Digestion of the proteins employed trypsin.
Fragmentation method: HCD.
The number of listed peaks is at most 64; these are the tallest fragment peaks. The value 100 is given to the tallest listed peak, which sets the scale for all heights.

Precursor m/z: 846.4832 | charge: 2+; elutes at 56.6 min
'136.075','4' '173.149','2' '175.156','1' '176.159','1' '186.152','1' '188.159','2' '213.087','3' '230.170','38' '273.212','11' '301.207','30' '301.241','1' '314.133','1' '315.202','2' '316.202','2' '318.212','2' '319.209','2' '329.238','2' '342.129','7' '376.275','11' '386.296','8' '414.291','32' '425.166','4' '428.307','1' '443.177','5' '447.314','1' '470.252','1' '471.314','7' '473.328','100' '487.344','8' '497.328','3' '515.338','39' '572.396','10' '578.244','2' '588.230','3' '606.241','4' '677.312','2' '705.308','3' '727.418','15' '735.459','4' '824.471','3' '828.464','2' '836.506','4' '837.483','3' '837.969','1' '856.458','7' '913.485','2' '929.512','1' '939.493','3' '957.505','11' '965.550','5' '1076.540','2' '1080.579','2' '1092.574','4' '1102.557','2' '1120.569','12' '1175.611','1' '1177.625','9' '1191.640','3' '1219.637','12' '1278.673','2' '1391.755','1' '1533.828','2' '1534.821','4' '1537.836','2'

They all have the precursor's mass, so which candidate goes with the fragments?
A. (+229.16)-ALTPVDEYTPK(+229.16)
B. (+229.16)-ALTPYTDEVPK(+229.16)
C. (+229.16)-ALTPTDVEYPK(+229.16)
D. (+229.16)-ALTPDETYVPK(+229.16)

Selected: D, (+229.16)-ALTPDETYVPK(+229.16).

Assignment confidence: confident
Peak identities: 136.075 is immonium Y; 213.087 is PD internal; 230.170 is tag ion; 273.212 is a(1); 301.207 is b(1); 314.133 is TPD internal; 342.129 is PDE internal; 376.275 is y(1); 386.296 is a(2); 414.291 is b(2); 443.177 is TPDE internal; 473.328 is y(2); 487.344 is a(3); 497.328 is b(3)-18; 515.338 is b(3); 572.396 is y(3); 606.241 is PDETY internal; 705.308 is PDETYV internal; 727.418 is b(5); 735.459 is y(4); 828.464 is a(6); 836.506 is y(5); 837.483 is precursor-18^2; 837.969 is precursor-17^2; 856.458 is b(6); 929.512 is a(7); 939.493 is b(7)-18; 957.505 is b(7); 965.550 is y(6); 1080.579 is y(7); 1092.574 is a(8); 1102.557 is b(8)-18; 1120.569 is b(8); 1177.625 is y(8); 1191.640 is a(9); 1219.637 is b(9); 1278.673 is y(9); 1391.755 is y(10)